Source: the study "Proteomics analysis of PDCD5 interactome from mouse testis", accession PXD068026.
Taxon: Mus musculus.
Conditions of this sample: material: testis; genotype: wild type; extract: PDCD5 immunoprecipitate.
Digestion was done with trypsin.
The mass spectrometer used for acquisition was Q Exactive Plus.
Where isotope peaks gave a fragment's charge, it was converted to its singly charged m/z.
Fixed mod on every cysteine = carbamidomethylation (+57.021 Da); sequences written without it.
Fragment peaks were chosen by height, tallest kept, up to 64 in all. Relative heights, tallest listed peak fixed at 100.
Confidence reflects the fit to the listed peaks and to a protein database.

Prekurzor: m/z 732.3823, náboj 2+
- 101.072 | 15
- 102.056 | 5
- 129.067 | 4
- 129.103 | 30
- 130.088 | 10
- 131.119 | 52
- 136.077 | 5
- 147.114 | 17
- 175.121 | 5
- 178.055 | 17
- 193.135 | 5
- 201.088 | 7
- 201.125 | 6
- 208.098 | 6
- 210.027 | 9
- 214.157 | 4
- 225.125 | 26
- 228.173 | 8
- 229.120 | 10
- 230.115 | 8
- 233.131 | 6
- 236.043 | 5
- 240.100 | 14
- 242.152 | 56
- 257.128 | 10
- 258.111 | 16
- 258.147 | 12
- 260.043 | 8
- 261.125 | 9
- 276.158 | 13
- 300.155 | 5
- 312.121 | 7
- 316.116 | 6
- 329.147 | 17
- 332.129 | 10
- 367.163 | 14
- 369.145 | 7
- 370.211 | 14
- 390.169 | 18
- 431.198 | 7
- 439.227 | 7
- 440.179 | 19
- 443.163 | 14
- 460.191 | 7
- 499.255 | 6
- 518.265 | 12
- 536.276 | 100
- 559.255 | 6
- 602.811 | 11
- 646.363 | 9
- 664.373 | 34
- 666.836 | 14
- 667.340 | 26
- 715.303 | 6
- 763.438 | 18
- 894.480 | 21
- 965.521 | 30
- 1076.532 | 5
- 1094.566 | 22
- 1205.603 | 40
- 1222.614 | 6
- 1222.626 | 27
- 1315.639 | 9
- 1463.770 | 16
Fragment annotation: {"147.114": "y(1)", "276.158": "y(2)", "439.227": "y(3)", "536.276": "y(4)", "664.373": "y(5)", "763.438": "y(6)", "894.480": "y(7)", "965.521": "y(8)", "1094.566": "y(9)", "1222.614": "y(10)", "242.152": "b(2)", "370.211": "b(3)", "499.255": "b(4)", "129.103": "y(1)-H2O", "130.088": "y(1)-NH3", "258.147": "y(2)-H2O", "518.265": "y(4)-H2O", "646.363": "y(5)-H2O", "1205.603": "y(10)-NH3", "602.811": "y(10)-H2O 2+", "666.836": "y(11)-H2O 2+", "667.340": "y(11)-NH3 2+", "225.125": "b(2)-NH3", "214.157": "a(2)", "1463.770": "precursor", "201.088": "internal EA", "228.173": "internal VK", "230.115": "internal QE-CO", "233.131": "internal PY-CO", "240.100": "internal QE-H2O", "257.128": "internal QQ", "258.111": "internal QE", "261.125": "internal PY", "329.147": "internal QEA", "332.129": "internal EAM", "390.169": "internal PYE", "431.198": "internal EAMV", "460.191": "internal QEAM", "101.072": "Imm-Q", "102.056": "Imm-E", "136.077": "Imm-Y"}
Best candidate: LQQEAMVKPYEK (firm)
Mods: none | Formula: C65H106N16O20S | Calculated monoisotopic mass: 1462.7490 Da | Precursor mass error: +0.7 ppm | Intensity explained: 74% | Backbone bonds with an ion: 10 of 11 | Protein: Phosducin-like protein 2 (Pdcl2, Q78Y63) | Position in protein: 37-48 | Protein's organism: Mus musculus | Measured neutral mass: 1462.750 Da | Order not shown by the fragments: L1-Q2